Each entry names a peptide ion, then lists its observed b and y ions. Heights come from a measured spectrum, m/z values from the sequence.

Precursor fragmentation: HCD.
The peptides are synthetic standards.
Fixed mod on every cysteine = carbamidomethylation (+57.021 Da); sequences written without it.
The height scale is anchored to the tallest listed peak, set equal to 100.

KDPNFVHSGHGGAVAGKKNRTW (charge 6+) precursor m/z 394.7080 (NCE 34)
205.10 11 y1
244.13 31 b2
306.14 7 y2
341.18 16 b3
352.70 13 y5^2
373.85 11 b10^3
392.86 13 b11^3
411.86 29 b12^3
416.74 29 y6^2
435.54 7 b13^3
445.25 69 y7^2
455.22 22 b4
461.25 11 y13^3
462.25 22 y3
480.77 96 y8^2
509.27 16 y15^3
530.31 27 y9^2
554.96 11 y16^3
565.83 9 y10^2
576.29 91 y4
594.34 13 y11^2
602.29 22 b5
617.29 9 b12^2
622.85 24 y12^2
704.38 100 y5
763.40 7 y15^2
832.48 7 y6
889.50 24 y7
960.54 16 y8
1059.61 4 y9

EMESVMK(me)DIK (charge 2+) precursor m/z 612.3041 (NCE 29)
147.11 35 y1
260.20 100 y2
261.09 21 b2
390.13 4 b3
417.74 4 y7^2
482.26 16 y8^2
547.78 19 y9^2
648.37 24 y5
747.44 7 y6
834.48 35 y7
963.52 46 y8
964.41 95 b8
1077.50 25 b9

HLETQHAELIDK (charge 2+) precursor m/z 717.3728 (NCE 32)
147.11 12 y1
251.15 88 b2
262.14 53 y2
373.68 13 b6^2
375.22 12 y3
409.20 7 b7^2
473.72 100 b8^2
488.31 14 y4
530.26 66 b9^2
609.30 11 b5
644.32 13 b11^2
648.84 23 y11^2
688.39 9 y6
825.45 25 y7
946.44 26 b8
1054.55 11 y9
1059.52 25 b9
1172.61 12 b10
1183.60 47 y10
1296.68 24 y11

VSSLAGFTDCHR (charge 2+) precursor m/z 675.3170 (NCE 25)
175.12 12 y1
187.11 4 b2
274.14 8 b3
387.22 4 b4
458.26 12 b5
472.21 8 y3
482.21 12 y8^2
538.75 12 y9^2
582.27 42 y10^2
587.24 8 y4
625.78 25 y11^2
662.35 8 b7
688.28 33 y5
835.35 17 y6
892.37 100 y7
963.41 62 y8
1163.53 8 y10

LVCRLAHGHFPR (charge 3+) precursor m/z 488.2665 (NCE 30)
175.12 26 y1
213.16 12 b2
272.17 14 y2
278.65 17 y4^2
307.16 24 y5^2
321.69 1 b5^2
357.21 2 b6^2
375.69 22 y6^2
411.21 6 y7^2
419.24 28 y3
425.74 10 b7^2
454.25 9 b8^2
467.75 3 y8^2
522.78 10 b9^2
529.29 5 b4
545.80 6 y9^2
556.30 21 y4
596.31 8 b10^2
613.32 49 y5
625.82 100 y10^2
642.38 6 b5
675.35 55 y11^2
713.41 28 b6
750.38 11 y6
821.42 6 y7
850.47 14 b7
907.49 9 b8

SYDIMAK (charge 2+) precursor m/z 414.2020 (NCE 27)
147.11 12 y1
218.15 21 y2
251.10 13 b2
349.19 20 y3
366.13 8 b3
370.69 3 y6^2
462.27 17 y4
577.30 100 y5
740.36 11 y6

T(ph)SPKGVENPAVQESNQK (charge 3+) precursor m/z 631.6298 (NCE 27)
147.11 11 y1
367.18 5 y6^2
389.21 8 y3
416.71 11 y7^2
476.25 22 y4
495.72 17 b9^2
500.76 37 y9^2
531.24 14 b10^2
557.78 3 y10^2
605.29 36 y5
733.35 79 y6
812.92 5 y15^2
832.42 100 y7
893.38 62 b8
903.45 10 y8
1000.51 9 y9
1061.47 9 b10